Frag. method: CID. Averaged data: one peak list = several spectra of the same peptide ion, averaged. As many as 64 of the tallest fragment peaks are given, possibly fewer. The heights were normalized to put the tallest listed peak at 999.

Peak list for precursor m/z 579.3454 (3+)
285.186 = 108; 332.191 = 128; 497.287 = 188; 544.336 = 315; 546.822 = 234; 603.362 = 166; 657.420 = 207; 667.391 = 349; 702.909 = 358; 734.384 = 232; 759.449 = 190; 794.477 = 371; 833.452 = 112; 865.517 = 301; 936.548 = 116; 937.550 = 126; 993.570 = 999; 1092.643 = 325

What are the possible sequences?
FALAGALVGAAHLGGVALK
Est. probability: 99%
Close rivals: n/a

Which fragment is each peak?
332.19 b3 | 497.29 y11++ | 544.34 y6 | 546.82 y12++ | 603.36 y13++ | 657.42 y7 | 667.39 y15++ | 702.91 y16++ | 759.45 y17++ | 794.48 y8 | 865.52 y9 | 936.55 y10 | 937.55 y10 M+1 | 993.57 y11 | 1092.64 y12

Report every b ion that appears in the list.
b3.

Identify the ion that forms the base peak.
Peak at m/z 993.570, assigned y11: the last 11 residues (GAAHLGGVALK), charge 1+.

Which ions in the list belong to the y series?
y6, y7, y8, y9, y10, y11, y12, y13, y15, y16 and y17.